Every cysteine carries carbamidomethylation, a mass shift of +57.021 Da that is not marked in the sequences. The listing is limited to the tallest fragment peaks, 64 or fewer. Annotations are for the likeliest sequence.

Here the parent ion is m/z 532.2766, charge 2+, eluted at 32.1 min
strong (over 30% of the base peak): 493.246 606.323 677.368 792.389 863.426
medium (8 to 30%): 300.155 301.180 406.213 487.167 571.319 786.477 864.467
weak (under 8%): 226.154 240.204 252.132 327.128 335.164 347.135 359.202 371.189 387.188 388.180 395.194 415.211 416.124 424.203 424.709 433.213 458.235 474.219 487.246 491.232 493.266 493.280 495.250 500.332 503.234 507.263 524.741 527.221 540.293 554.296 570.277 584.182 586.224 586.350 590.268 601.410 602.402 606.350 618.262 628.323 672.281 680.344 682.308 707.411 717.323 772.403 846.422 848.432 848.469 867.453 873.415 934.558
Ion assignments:
- y3, 406.21
- y4, 493.25
- y5, 606.32
- y6, 677.37
- y7, 792.39
- y8, 863.43
- b4, 387.19
- b6, 571.32
- y7-17^2, 388.18
- internal-LAD, 300.16
Peptide candidates:
* SLADALSCVK (very strong)
Mods: only the fixed ones; Molecular formula: C44H78N12O16S; Calculated monoisotopic mass: 1062.5379 Da; Mass error: +0.7 ppm; Share of listed intensity explained: 56%; Bonds covered: 6 of 9; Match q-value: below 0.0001; Organism: Brucella abortus; Order not fixed by the main ion series: S1-L2, C8-K10

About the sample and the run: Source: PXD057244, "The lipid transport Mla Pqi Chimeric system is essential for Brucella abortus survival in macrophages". The sample was obtained from Brucella abortus. Recorded for this sample: material: cell lysate; extract: Strep-tag affinity pull-down of MpcA (MagStrep XT beads). Proteolysis was carried out with trypsin. Mass spectrometer: timsTOF Pro.